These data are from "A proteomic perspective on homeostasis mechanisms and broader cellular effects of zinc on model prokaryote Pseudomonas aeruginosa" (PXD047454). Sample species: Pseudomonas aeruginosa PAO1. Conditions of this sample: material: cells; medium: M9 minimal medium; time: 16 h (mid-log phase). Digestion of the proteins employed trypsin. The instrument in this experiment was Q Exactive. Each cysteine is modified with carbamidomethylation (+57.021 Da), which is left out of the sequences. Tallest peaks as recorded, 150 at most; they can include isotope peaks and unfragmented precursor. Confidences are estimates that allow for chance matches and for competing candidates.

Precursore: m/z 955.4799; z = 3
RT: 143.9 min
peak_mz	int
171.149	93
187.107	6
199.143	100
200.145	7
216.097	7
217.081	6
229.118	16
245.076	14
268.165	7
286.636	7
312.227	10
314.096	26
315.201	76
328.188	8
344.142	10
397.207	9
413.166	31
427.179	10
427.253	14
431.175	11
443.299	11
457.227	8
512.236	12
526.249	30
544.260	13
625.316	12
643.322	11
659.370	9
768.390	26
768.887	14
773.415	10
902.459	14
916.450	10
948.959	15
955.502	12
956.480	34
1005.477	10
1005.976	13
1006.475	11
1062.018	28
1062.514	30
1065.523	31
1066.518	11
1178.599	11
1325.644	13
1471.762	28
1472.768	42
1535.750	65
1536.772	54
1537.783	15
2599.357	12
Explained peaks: a2 (171.149); int(SV) (187.107); b2 (199.143); b2 13C (200.145); int(SQ) (216.097); int(ES) (217.081); int(ID) (229.118); int(DE) (245.076); b3 (312.227); y3 (315.201); int(VID) (328.188); b4 (427.253); int(DESV) (431.175); y4 (443.299); int(VIDE) (457.227); b6-H2O (625.316); b6 (643.322); y6 (659.370); y13++ (768.390); y13++ 13C (768.887); y7 (773.415); y8 (902.459); y18++ (1005.477); y18++ 13C (1005.976); y18++ 13C2 (1006.475); y19++ (1062.018); y19++ 13C (1062.514); y9 (1065.523); y9 13C (1066.518); y10 (1178.599); y11 (1325.644); y13 (1535.750)
Proposed sequence: VVIDESVIDGSSQPLM(ox)IYENSEKPAK
Estimated confidence: almost certain, 99%
PTMs: oxidation on M16
Elemental formula: C124H202N30O45S
Theoretical neutral mass: 2863.4161 Da
Explained intensity: 65%
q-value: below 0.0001
Protein: ATP-dependent Clp protease ATP-binding subunit ClpX (clpX, Q9I2U0)
Protein positions: 396-421
Species: Pseudomonas aeruginosa
Neutral mass: 2863.418 Da
Residues the ladder does not order: E5-S6, D9-Q13, P14-L15, S21-E22, P24-K26